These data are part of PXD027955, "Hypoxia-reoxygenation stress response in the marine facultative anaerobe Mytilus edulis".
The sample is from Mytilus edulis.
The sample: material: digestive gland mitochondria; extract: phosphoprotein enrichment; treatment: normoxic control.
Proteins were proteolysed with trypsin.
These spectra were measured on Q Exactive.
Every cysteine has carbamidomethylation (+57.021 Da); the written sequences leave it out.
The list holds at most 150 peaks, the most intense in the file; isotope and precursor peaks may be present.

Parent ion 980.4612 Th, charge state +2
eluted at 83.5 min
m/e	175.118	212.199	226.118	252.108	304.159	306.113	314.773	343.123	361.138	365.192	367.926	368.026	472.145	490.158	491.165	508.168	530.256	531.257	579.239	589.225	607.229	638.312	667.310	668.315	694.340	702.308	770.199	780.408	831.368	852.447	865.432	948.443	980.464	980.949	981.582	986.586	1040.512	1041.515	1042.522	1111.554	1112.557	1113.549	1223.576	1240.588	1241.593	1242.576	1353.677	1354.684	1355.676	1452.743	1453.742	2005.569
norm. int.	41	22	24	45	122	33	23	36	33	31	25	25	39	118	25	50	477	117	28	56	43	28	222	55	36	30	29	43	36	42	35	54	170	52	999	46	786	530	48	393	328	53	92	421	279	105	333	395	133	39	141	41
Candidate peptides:
1. SDGTM(+15.99)VLEAPYLHPEER (99%)
Mods: oxidation on M5 | Share of listed intensity explained: 70% | Backbone bonds with an ion: 11 of 16 | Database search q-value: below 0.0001 | Source protein: SHSP domain-containing protein (MEDL_36713, A0A8S3SYN5) | Measured neutral mass: 1958.908 Da
What each peak is: y1 = 175.118 | y2 = 304.159 | int(GTM(+15.99)) = 306.113 | b4-18 = 343.123 | b4 = 361.138 | b5-18 = 490.158 | b5-18 iso1 = 491.165 | b5 = 508.168 | y4 = 530.256 | y4 iso1 = 531.257 | a6 = 579.239 | b6-18 = 589.225 | b6 = 607.229 | y5 = 667.310 | y5 iso1 = 668.315 | b7-18 = 702.308 | y6 = 780.408 | b8-18 = 831.368 | y8 = 1040.512 | y8 iso1 = 1041.515 | y8 iso2 = 1042.522 | y9 = 1111.554 | y9 iso1 = 1112.557 | y10-17 = 1223.576 | y10 = 1240.588 | y10 iso1 = 1241.593 | y11 = 1353.677 | y11 iso1 = 1354.684 | y12 = 1452.743